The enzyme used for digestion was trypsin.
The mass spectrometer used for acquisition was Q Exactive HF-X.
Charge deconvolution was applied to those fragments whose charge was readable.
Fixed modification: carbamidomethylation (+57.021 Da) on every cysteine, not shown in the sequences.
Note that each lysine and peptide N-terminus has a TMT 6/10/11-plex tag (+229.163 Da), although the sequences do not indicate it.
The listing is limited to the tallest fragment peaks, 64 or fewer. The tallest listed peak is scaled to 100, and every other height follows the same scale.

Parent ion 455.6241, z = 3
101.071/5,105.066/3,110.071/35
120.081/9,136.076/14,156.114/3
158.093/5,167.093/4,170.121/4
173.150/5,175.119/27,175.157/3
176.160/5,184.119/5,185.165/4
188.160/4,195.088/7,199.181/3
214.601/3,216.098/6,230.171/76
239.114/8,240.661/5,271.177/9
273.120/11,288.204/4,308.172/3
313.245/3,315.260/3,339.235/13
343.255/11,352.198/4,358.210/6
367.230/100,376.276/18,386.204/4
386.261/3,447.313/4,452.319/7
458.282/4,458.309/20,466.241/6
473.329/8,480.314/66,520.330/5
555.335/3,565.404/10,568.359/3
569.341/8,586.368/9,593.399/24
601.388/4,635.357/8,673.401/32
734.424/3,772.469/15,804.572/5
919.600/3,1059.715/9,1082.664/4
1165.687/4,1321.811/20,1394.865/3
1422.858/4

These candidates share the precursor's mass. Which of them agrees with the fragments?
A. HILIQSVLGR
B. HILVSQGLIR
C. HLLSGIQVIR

Selected: B, HILVSQGLIR. The number of matched b and y ions is 7 for A, 11 for B and 8 for C.

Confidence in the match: 99%
Marked peaks: 101.071 imm Q | 110.071 imm H | 158.093 y1-NH3 | 175.119 y1 | 184.119 b1++ | 216.098 int SQ | 230.171 tag ion | 240.661 b2++ | 271.177 y2-NH3 | 273.120 int SQG | 288.204 y2 | 339.235 a1 | 367.230 b1 | 386.204 int SQGL | 452.319 a2 | 458.309 y4 | 480.314 b2 | 565.404 a3 | 569.341 y5-NH3 | 586.368 y5 | 593.399 b3 | 673.401 y6 | 772.469 y7